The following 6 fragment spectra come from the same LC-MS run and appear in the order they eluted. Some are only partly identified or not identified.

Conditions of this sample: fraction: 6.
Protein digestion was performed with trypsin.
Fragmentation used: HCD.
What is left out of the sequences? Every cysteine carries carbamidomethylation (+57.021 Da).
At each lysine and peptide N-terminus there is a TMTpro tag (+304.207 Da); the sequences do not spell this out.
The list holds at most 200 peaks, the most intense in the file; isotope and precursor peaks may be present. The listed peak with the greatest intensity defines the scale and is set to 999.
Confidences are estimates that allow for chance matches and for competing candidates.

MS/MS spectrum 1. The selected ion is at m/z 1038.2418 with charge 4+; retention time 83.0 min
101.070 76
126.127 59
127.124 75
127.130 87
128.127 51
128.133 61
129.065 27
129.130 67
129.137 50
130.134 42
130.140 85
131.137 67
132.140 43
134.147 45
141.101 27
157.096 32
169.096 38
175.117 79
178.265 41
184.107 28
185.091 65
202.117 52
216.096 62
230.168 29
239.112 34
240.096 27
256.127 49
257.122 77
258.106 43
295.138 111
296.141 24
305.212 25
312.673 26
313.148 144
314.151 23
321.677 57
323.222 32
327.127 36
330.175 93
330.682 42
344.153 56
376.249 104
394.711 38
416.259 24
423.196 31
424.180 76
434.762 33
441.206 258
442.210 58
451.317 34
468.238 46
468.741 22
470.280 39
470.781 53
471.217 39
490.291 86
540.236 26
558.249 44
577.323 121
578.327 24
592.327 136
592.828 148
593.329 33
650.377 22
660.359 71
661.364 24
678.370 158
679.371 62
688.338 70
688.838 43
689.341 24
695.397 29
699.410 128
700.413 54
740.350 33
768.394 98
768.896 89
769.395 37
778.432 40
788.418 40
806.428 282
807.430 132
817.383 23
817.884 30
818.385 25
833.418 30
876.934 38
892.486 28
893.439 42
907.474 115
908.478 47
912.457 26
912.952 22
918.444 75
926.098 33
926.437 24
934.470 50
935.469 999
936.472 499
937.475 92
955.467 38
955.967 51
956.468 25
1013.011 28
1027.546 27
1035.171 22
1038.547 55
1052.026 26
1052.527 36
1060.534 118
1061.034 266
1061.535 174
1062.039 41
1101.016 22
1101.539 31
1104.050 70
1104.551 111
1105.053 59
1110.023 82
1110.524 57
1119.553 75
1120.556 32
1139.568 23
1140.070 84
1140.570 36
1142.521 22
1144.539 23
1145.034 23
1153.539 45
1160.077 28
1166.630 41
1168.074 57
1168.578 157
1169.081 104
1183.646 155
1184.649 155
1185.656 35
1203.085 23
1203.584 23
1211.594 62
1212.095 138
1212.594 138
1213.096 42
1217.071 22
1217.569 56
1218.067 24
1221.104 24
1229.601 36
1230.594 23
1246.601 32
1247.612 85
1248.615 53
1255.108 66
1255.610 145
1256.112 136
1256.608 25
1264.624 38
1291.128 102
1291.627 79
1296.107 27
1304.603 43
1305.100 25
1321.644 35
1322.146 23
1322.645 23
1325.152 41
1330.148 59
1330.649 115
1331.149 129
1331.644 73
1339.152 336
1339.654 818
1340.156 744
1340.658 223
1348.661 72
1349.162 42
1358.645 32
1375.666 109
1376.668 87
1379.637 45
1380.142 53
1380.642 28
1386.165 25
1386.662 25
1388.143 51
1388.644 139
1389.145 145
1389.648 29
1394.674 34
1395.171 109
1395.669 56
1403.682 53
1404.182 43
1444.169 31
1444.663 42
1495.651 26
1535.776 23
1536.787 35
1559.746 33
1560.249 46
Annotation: nothing assigned
Best match: no peptide assigned
Precursor neutral mass: 4148.938 Da

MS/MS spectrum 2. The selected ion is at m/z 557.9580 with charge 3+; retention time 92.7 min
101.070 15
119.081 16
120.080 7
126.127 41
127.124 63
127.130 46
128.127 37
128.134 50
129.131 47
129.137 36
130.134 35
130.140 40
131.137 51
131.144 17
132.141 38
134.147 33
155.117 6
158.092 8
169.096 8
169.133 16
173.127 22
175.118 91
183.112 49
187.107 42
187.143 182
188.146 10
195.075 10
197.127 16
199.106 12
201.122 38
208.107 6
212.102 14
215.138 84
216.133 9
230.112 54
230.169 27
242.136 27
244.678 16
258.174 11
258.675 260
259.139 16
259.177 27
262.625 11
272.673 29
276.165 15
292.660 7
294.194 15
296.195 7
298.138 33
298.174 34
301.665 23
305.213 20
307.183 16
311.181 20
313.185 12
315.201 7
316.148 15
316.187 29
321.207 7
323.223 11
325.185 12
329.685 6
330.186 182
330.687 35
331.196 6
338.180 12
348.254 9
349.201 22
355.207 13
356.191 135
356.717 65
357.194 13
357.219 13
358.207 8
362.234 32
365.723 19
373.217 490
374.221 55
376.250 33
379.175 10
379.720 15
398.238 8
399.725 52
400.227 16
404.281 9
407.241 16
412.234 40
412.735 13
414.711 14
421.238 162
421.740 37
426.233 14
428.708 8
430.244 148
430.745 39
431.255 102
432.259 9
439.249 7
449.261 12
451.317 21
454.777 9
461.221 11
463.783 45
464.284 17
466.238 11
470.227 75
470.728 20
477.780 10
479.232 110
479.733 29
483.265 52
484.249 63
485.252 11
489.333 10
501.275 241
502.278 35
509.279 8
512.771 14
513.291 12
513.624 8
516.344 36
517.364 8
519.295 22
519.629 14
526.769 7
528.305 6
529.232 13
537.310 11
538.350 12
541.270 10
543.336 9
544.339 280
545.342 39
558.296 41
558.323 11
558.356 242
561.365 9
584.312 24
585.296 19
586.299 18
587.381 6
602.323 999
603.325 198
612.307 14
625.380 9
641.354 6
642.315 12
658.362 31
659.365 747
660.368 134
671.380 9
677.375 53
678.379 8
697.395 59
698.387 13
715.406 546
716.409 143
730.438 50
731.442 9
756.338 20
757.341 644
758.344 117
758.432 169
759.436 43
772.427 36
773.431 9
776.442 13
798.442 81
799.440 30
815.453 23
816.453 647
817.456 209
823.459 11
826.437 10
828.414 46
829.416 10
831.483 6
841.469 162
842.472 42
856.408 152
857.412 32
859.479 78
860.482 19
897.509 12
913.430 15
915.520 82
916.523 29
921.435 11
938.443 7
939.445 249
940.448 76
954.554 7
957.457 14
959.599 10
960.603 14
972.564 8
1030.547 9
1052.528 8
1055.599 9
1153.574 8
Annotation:
175.118,y1 +R
276.165,y2 +T
373.217,y3 +P
501.275,y4 +Q
602.323,y5 +T
301.665,y5²⁺
715.406,y6 +L
358.207,y6²⁺
816.453,y7 +T
915.520,y8 +V
1030.547,y9 +D
362.234,b1 +G
529.232,b2 +S[+79.9663]
642.315,b3 +L
757.341,b4 +D
856.408,b5 +V
957.457,b6 +T
158.092,y1-NH3
259.139,y2-NH3
355.207,y3-H2O
356.191,y3-NH3
483.265,y4-H2O
484.249,y4-NH3
242.136,y4-H2O²⁺
584.312,y5-H2O
585.296,y5-NH3
292.660,y5-H2O²⁺
697.395,y6-H2O
349.201,y6-H2O²⁺
798.442,y7-H2O
399.725,y7-H2O²⁺
897.509,y8-H2O
449.261,y8-H2O²⁺
431.255,b2-H3PO4
544.339,b3-H3PO4
659.365,b4-H3PO4
758.432,b5-H3PO4
859.479,b6-H3PO4
939.445,b6-H2O
972.564,b7-H3PO4
1052.528,b7-H2O
1153.574,b8-H2O
828.414,a5
173.127,int(VT-CO)
183.112,int(VT-H2O)
187.143,int(TL-CO)
197.127,int(TL-H2O)
199.106,int(PT)
201.122,int(VT)
212.102,int(TQ-H2O)
215.138,int(TL)
230.112,int(TQ)
298.138,int(DVT-H2O)
298.174,int(TLT-H2O)
316.148,int(DVT)
316.187,int(TLT)
101.070,imm. Q
305.213,tag ion
126.127,reporter ion
127.124,reporter ion
127.130,reporter ion
128.127,reporter ion
128.134,reporter ion
129.131,reporter ion
129.137,reporter ion
130.134,reporter ion
130.140,reporter ion
131.137,reporter ion
131.144,reporter ion
132.141,reporter ion
134.147,reporter ion
188.146,int(TL-CO) 13C
357.194,y3-NH3 13C
374.221,y3 13C
400.227,y7-H2O²⁺ 13C
432.259,b2-H3PO4 13C
485.252,y4-NH3 13C
502.278,y4 13C
545.342,b3-H3PO4 13C
603.325,y5 13C
660.368,b4-H3PO4 13C
716.409,y6 13C
758.344,b4 13C
759.436,b5-H3PO4 13C
799.440,y7-H2O 13C
817.456,y7 13C
829.416,a5 13C
857.412,b5 13C
860.482,b6-H3PO4 13C
916.523,y8 13C
940.448,b6-H2O 13C
Best match: GS[+79.9663]LDVTLTQPTR
Conf.: 99%
Cleavages seen: 11 of 11 | Precursor neutral mass: 1670.852 Da

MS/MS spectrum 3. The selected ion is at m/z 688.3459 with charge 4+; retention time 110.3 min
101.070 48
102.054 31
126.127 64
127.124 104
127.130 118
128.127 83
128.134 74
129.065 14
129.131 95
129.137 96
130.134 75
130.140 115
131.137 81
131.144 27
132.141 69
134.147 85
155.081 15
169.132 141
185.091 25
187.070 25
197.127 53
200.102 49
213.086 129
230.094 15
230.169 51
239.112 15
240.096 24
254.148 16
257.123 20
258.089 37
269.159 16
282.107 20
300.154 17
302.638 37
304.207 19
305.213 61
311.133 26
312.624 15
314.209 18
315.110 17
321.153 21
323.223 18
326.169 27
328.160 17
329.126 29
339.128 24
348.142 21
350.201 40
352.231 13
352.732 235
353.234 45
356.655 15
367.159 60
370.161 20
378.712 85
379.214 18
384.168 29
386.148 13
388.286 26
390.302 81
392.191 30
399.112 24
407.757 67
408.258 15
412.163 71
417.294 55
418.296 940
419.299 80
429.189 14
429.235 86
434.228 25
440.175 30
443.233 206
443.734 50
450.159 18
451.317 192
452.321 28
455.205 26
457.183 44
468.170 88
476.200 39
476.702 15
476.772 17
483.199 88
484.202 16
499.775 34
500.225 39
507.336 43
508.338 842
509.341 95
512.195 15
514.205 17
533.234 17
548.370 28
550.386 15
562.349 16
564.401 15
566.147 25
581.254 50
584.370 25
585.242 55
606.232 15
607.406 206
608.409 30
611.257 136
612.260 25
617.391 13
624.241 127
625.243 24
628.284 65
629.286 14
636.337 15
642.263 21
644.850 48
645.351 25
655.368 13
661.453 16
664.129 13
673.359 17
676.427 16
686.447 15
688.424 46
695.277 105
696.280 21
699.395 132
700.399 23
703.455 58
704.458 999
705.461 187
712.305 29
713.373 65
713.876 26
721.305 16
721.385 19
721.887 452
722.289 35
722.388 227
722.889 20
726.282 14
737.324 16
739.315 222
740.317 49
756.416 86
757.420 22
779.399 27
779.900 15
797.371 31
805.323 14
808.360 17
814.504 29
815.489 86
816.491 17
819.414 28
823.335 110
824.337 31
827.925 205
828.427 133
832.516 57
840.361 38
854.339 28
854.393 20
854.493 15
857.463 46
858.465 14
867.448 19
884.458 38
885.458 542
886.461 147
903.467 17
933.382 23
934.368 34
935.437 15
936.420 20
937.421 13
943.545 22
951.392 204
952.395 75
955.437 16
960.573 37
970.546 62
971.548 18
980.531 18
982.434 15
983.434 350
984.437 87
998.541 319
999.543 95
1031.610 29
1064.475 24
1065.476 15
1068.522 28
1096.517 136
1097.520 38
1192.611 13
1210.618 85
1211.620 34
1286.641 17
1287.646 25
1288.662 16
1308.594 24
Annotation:
451.317,y1 +K
508.338,y2 +G
607.406,y3 +V
304.207,y3²⁺
704.458,y4 +P
352.732,y4²⁺
832.516,y5 +Q
960.573,y6 +Q
1031.610,y7 +A
644.850,y9²⁺ +PC
673.359,y10²⁺ +G
721.887,y11²⁺ +P
779.399,y12²⁺ +D
827.925,y13²⁺ +P
418.296,b1 +L
797.371,b4 +PS[+79.9663]D
854.393,b5 +G
983.434,b6 +E
1096.517,b7 +L
1308.594,b9 +PD
686.447,y4-H2O
815.489,y5-NH3
943.545,y6-NH3
636.337,y9-NH3²⁺
713.373,y11-NH3²⁺
819.414,y13-NH3²⁺
584.370,b3-H3PO4
699.395,b4-H3PO4
756.416,b5-H3PO4
885.458,b6-H3PO4
998.541,b7-H3PO4
1210.618,b9-H3PO4
390.302,a1
955.437,a6
1068.522,a7
155.081,int(PG)
169.132,int(PV-CO)
185.091,int(PD-CO)
187.070,int(GE)
197.127,int(PV)
200.102,int(AQ)
213.086,int(PD)
230.094,int(PC-CO)
254.148,int(PVG)
257.123,int(QQ)
258.089,int(PC)
300.154,int(GEL)
315.110,int(GPC)
326.169,int(LPD)
328.160,int(AQQ)
329.126,int(PCA)
367.159,int(PDPG)
386.148,int(GPCA)
412.163,int(PGPC)
457.183,int(PCAQ)
483.199,int(PGPCA)
566.147,int(PS[+79.9663]DGE)
585.242,int(PCAQQ)
611.257,int(PGPCAQ)
624.241,int(PDPGPC)
101.070,imm. Q
102.054,imm. E
305.213,tag ion
126.127,reporter ion
127.124,reporter ion
127.130,reporter ion
128.127,reporter ion
128.134,reporter ion
129.131,reporter ion
129.137,reporter ion
130.134,reporter ion
130.140,reporter ion
131.137,reporter ion
131.144,reporter ion
132.141,reporter ion
134.147,reporter ion
353.234,y4²⁺ 13C
419.299,b1 13C
452.321,y1 13C
484.202,int(PGPCA) 13C
509.341,y2 13C
608.409,y3 13C
612.260,int(PGPCAQ) 13C
625.243,int(PDPGPC) 13C
645.351,y9²⁺ 13C
700.399,b4-H3PO4 13C
705.461,y4 13C
713.876,y11-NH3²⁺ 13C
722.388,y11²⁺ 13C
722.889,y11²⁺ 13C2
757.420,b5-H3PO4 13C
779.900,y12²⁺ 13C
816.491,y5-NH3 13C
828.427,y13²⁺ 13C
886.461,b6-H3PO4 13C
984.437,b6 13C
999.543,b7-H3PO4 13C
1097.520,b7 13C
1211.620,b9-H3PO4 13C
Best match: LPS[+79.9663]DGELPDPGPCAQQPVGK
Conf.: 98%
Cleavages seen: 16 of 19 | Precursor neutral mass: 2749.354 Da

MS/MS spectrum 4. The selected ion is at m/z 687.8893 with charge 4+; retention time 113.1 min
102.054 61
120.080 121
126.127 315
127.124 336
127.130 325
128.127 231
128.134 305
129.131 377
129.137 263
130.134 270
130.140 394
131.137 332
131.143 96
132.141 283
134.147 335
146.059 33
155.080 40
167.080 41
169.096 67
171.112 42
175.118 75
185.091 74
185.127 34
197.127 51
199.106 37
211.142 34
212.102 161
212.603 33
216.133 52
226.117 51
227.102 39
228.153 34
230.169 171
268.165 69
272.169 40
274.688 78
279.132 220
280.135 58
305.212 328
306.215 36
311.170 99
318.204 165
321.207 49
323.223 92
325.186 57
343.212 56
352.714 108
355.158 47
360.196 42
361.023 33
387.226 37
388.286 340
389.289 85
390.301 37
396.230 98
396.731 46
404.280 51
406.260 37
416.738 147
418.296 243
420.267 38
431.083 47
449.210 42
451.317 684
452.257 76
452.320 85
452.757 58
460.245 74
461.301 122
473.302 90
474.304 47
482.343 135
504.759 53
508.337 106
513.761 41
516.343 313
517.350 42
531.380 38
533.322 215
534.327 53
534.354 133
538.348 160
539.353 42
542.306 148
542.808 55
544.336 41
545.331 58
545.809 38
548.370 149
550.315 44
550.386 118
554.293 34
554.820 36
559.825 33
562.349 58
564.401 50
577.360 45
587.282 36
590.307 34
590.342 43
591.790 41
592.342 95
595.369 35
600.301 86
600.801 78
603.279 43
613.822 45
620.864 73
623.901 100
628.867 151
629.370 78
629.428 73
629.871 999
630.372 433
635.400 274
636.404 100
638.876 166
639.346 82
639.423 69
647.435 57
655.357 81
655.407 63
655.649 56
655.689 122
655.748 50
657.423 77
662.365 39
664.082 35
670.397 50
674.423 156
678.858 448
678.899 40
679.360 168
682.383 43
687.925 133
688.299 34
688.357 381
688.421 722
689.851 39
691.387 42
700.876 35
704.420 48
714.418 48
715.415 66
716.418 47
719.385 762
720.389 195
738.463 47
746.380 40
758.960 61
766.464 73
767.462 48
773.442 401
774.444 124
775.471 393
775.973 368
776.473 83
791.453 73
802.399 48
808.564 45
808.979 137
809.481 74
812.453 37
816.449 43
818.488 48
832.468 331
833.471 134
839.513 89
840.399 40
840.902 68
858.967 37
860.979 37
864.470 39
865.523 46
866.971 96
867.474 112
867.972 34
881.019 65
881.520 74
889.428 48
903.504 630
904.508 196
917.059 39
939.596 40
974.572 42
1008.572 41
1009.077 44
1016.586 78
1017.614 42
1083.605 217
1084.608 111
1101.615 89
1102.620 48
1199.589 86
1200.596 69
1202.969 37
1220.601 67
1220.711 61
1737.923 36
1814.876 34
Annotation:
451.317,y1 +K
538.348,y2 +S
635.400,y3 +P
318.204,y3²⁺
802.399,y4 +S[+79.9663]
889.428,y5 +S
1199.589,y8 +PNV
600.301,y8²⁺
816.449,y9²⁺ +K
866.971,y10²⁺ +T
418.296,b1 +L
533.322,b2 +D
590.342,b3 +G
719.385,b4 +E
832.468,b5 +L
903.504,b6 +A
1016.586,b7 +I
775.471,b9²⁺ +TK
881.019,b11²⁺ +PN
704.420,y4-H3PO4
352.714,y4-H3PO4²⁺
791.453,y5-H3PO4
396.230,y5-H3PO4²⁺
1101.615,y8-H3PO4
591.790,y8-NH3²⁺
766.464,b9-H2O²⁺
1008.572,b14-H3PO4²⁺
390.301,a1
562.349,a3
691.387,a4
311.170,int(PNV)
629.428,int(ITK-H2O)
647.435,int(ITK)
102.054,imm. E
305.212,tag ion
126.127,reporter ion
127.124,reporter ion
127.130,reporter ion
128.127,reporter ion
128.134,reporter ion
129.131,reporter ion
129.137,reporter ion
130.134,reporter ion
130.140,reporter ion
131.137,reporter ion
131.143,reporter ion
132.141,reporter ion
134.147,reporter ion
306.215,tag ion 13C
396.731,y5-H3PO4²⁺ 13C
452.320,y1 13C
534.327,b2 13C
539.353,y2 13C
600.801,y8²⁺ 13C
636.404,y3 13C
720.389,b4 13C
775.973,b9²⁺ 13C
776.473,b9²⁺ 13C2
833.471,b5 13C
867.474,y10²⁺ 13C
867.972,y10²⁺ 13C2
881.520,b11²⁺ 13C
904.508,b6 13C
1009.077,b14-H3PO4²⁺ 13C
1102.620,y8-H3PO4 13C
1200.596,y8 13C
Best match: LDGELAITKPNVSS[+79.9663]PSK
Conf.: 99%
Cleavages seen: 15 of 16 | Precursor neutral mass: 2747.528 Da

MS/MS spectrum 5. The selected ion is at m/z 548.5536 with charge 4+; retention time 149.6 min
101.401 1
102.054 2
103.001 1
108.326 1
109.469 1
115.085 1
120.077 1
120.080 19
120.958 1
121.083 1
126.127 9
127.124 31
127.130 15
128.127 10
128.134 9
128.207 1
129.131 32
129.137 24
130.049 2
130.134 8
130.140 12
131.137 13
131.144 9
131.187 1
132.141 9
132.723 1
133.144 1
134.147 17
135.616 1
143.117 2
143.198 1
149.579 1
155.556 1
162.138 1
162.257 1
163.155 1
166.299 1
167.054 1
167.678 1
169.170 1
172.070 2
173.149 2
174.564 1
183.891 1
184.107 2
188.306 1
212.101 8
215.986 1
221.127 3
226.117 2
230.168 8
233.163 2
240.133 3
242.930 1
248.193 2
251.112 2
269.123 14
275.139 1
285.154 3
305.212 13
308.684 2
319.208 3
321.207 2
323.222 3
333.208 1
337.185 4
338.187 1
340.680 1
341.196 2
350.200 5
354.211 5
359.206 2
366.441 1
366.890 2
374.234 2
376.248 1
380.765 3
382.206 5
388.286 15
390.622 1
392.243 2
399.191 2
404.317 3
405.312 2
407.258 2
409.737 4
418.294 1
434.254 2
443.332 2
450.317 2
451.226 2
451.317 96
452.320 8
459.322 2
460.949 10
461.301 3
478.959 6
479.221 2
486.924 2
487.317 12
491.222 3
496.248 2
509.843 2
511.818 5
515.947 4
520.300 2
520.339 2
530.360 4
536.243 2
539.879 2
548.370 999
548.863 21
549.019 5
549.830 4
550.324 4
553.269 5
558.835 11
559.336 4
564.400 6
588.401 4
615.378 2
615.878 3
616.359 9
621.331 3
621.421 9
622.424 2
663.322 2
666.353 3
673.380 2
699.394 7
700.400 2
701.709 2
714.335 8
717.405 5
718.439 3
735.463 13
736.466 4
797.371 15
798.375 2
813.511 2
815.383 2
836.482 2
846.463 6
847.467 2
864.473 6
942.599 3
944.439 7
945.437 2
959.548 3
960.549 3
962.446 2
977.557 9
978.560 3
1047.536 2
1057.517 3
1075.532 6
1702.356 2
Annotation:
451.317,y1 +K
564.400,y2 +I
621.421,y3 +G
735.463,y4 +N
558.835,y8²⁺
615.378,y9²⁺ +L
714.335,b3 +S[+79.9663]LE
815.383,b4 +T
962.446,b5 +F
1075.532,b6 +L
718.439,y4-NH3
550.324,y8-NH3²⁺
487.317,b2-H3PO4
616.359,b3-H3PO4
717.405,b4-H3PO4
797.371,b4-H2O
864.473,b5-H3PO4
944.439,b5-H2O
977.557,b6-H3PO4
1057.517,b6-H2O
1047.536,a6
172.070,int(NG)
184.107,int(PN-CO)
212.101,int(PN)
269.123,int(PNG)
285.154,int(NGI)
382.206,int(LPNG)
496.248,int(PNGIN)
553.269,int(PNGING)
102.054,imm. E
120.080,imm. F
305.212,tag ion
126.127,reporter ion
127.124,reporter ion
127.130,reporter ion
128.127,reporter ion
128.134,reporter ion
129.131,reporter ion
129.137,reporter ion
130.134,reporter ion
130.140,reporter ion
131.137,reporter ion
131.144,reporter ion
132.141,reporter ion
133.144,reporter ion
134.147,reporter ion
121.083,imm. F 13C
452.320,y1 13C
559.336,y8²⁺ 13C
615.878,y9²⁺ 13C
622.424,y3 13C
736.466,y4 13C
798.375,b4-H2O 13C
945.437,b5-H2O 13C
978.560,b6-H3PO4 13C
Best match: S[+79.9663]LETFLPNGINGIK
Conf.: 85%
Cleavages seen: 8 of 13 | Precursor neutral mass: 2190.185 Da

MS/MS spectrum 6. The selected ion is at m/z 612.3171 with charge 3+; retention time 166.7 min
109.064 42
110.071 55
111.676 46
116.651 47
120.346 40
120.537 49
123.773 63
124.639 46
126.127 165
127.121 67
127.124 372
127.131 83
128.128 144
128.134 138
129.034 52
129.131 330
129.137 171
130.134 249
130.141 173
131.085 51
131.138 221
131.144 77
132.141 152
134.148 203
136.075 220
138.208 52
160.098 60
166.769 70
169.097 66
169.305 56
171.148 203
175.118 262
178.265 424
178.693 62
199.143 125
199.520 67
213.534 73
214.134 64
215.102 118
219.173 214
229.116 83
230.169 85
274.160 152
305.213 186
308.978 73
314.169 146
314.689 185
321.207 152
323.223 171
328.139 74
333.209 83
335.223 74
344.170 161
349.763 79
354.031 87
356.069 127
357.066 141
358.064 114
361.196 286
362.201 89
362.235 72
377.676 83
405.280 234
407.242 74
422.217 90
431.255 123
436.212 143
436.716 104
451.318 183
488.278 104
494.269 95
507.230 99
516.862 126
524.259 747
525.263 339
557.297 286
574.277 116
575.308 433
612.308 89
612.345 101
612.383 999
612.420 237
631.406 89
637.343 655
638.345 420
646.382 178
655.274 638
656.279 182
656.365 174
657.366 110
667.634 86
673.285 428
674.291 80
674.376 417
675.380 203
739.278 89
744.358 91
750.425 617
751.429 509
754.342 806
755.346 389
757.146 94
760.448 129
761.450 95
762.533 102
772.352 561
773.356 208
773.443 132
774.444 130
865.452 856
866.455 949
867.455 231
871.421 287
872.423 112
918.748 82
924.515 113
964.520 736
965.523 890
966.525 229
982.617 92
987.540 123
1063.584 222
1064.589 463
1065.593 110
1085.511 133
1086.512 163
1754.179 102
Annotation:
175.118,y1 +R
361.196,y2 +W
524.259,y3 +Y
637.343,y4 +L
750.425,y5 +L
865.452,y6 +D
964.520,y7 +V
1063.584,y8 +V
362.235,b1 +G
673.285,b4 +S[+79.9663]GS
772.352,b5 +V
871.421,b6 +V
1085.511,b8 +VD
344.170,y2-NH3
507.230,y3-NH3
431.255,b2-H3PO4
488.278,b3-H3PO4
575.308,b4-H3PO4
655.274,b4-H2O
674.376,b5-H3PO4
754.342,b5-H2O
773.443,b6-H3PO4
987.540,b8-H3PO4
744.358,a5
171.148,int(VV-CO)
199.143,int(VV)
215.102,int(VD)
229.116,int(DL)
314.169,int(VVD)
136.075,imm. Y
305.213,tag ion
126.127,reporter ion
127.121,reporter ion
127.124,reporter ion
127.131,reporter ion
128.128,reporter ion
128.134,reporter ion
129.131,reporter ion
129.137,reporter ion
130.134,reporter ion
130.141,reporter ion
131.138,reporter ion
131.144,reporter ion
132.141,reporter ion
134.148,reporter ion
362.201,y2 13C
525.263,y3 13C
638.345,y4 13C
656.279,b4-H2O 13C
674.291,b4 13C
675.380,b5-H3PO4 13C
751.429,y5 13C
755.346,b5-H2O 13C
773.356,b5 13C
774.444,b6-H3PO4 13C
866.455,y6 13C
867.455,y6 13C2
872.423,b6 13C
965.523,y7 13C
966.525,y7 13C2
1086.512,b8 13C
Best match: GS[+79.9663]GSVVVDLLYWR
Conf.: 99%
Cleavages seen: 10 of 12 | Precursor neutral mass: 1833.929 Da